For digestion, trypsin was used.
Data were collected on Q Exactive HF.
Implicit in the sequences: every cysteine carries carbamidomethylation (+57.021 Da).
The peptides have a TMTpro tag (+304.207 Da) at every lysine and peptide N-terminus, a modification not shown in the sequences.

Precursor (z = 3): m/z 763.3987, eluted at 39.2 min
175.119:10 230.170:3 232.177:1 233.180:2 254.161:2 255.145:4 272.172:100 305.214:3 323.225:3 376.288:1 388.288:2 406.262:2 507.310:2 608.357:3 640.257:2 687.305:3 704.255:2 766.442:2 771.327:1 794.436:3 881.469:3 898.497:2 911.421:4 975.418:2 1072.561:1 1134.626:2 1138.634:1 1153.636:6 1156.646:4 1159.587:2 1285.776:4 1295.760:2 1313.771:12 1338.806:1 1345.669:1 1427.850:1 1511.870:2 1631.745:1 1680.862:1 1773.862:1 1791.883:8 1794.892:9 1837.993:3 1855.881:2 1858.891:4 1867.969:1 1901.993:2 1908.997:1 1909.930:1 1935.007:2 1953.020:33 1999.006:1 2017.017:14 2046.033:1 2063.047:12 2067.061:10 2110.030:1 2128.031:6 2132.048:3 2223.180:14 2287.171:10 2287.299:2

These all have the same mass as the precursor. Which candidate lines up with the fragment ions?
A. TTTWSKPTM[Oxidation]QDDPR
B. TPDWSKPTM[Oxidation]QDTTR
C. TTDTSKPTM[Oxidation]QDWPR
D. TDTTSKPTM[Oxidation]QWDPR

A - TTTWSKPTM[Oxidation]QDDPR. Series b and y, matched ions: 12 for A, 2 for B, 6 for C and 6 for D.

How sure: near certain
Labelled peaks: [(175.12, "y(1)"), (254.16, "y(2)-H2O"), (255.15, "y(2)-NH3"), (272.17, "y(2)"), (305.21, "cleaved tag"), (406.26, "b(1)"), (507.31, "b(2)"), (608.36, "b(3)"), (704.26, "int(PTM[Oxidation]QDD)"), (766.44, "a(4)"), (794.44, "b(4)"), (881.47, "b(5)"), (911.42, "y(8)-CH4SO"), (975.42, "y(8)"), (1285.78, "a(6)"), (1295.76, "b(6)-H2O"), (1313.77, "b(6)"), (1511.87, "b(8)"), (1837.99, "b(11)-CH4SO"), (1901.99, "b(11)"), (1953.02, "b(12)-CH4SO"), (1999.01, "b(12)-H2O"), (2017.02, "b(12)")]